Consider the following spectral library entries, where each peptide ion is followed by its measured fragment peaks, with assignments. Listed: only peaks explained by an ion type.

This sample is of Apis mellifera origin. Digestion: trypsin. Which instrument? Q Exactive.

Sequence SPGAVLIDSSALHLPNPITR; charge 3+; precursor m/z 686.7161
110.072	19	Imm-H
155.082	7	internal PG
157.097	11	a2
175.119	11	y1
185.092	10	b2
186.124	9	y3-H2O^2+
224.103	7	b3-H2O
226.119	11	internal PGA
228.134	6	internal GAV
242.114	18	b3
251.150	6	internal LH
284.197	10	internal AVL
285.155	6	a4
313.150	9	b4
325.186	8	internal LPN
341.219	18	internal GAVL
697.400	100	y6
810.482	33	y7
947.546	22	y8
1131.652	4	y10
1420.744	6	y13
Confidence: almost certain

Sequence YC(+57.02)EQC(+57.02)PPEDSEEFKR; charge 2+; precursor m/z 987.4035
133.043	2	Imm-C(cam)
136.076	8	Imm-Y
175.118	5	y1
258.109	2	internal EQ
296.106	3	a2
324.100	13	b2
400.127	3	internal C(+57.02)EQ-H2O
418.138	9	internal C(+57.02)EQ
439.181	2	internal PPED
450.282	2	y3
453.144	7	b3
579.322	3	y4
581.199	4	b4
617.285	4	y10^2+
795.394	13	y6
910.416	7	y7
1136.516	20	y9
1215.551	4	y10-H2O
1233.572	100	y10
1393.604	18	y11
Confidence: almost certain

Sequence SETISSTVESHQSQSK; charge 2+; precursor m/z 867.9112
129.102	13	y1-H2O
187.144	15	internal TI-CO
189.087	11	a2
215.139	9	internal TI
217.082	33	b2
300.119	47	b3-H2O
318.129	46	b3
413.203	12	b4-H2O
449.236	16	y4
577.294	13	y5
714.350	19	y6
801.386	30	y7
930.423	39	y8
1029.492	24	y9
1130.547	25	y10
1217.573	35	y11
1286.580	16	b12
1304.609	100	y12
Confidence: almost certain